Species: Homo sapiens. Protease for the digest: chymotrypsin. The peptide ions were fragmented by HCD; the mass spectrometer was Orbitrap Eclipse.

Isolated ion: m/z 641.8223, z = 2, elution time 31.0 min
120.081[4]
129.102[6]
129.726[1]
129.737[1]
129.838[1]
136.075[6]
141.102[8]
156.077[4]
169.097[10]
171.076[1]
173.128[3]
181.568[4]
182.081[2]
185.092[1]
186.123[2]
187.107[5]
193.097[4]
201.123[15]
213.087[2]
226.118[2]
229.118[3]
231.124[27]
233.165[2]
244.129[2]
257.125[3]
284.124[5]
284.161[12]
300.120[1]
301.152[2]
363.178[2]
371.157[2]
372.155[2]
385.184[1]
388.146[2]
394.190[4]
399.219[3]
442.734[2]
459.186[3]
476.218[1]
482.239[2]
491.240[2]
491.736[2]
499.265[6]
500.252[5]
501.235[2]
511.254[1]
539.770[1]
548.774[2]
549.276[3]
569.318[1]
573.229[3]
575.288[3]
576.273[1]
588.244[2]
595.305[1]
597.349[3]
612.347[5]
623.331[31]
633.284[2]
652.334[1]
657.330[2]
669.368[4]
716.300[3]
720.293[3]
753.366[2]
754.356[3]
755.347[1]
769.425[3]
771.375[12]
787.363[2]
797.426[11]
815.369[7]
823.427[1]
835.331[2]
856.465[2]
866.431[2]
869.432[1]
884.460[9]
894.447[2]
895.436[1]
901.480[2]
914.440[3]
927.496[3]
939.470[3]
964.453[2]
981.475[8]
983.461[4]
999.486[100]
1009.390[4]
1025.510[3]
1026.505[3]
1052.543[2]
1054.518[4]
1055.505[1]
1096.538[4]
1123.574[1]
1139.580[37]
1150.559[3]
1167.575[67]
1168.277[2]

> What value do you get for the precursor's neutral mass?
Subtract 1.00728 from the m/z and multiply the result by 2: 1281.630 Da.

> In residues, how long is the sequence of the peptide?
Its length is 12 residues.

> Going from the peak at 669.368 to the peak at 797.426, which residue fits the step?
gap=128.058; residue=glutamine (Q); residue mass=128.059

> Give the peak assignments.
187.107 y_2 +AP, 284.161 y_3 +P, 229.118 b_2 +DI, 499.265 b_4 +NR, 612.347 b_5 +L, 669.368 b_6 +G, 797.426 b_7 +Q, 399.219 b_7++, 884.460 b_8 +S, 442.734 b_8++, 999.486 b_9 +D, 500.252 b_9++, 1096.538 b_10 +P, 548.774 b_10++, 1167.575 b_11 +A, 169.097 y_2-H2O, 482.239 b_4-NH3, 981.475 b_9-H2O, 491.240 b_9-H2O++, 491.736 b_9-NH3++, 539.770 b_10-H2O++, 1150.559 b_11-NH3, 575.288 b_11-H2O++, 201.123 a_2, 856.465 a_8, 1139.580 a_11, 185.092 DP-CO internal, 213.087 DP internal, 284.124 DPA internal, 300.120 SDP internal, 371.157 SDPA internal, 388.146 GQSD internal, 549.276 b_10++ isotope

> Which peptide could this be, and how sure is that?
1. DINRLGQSDPAP (0.99)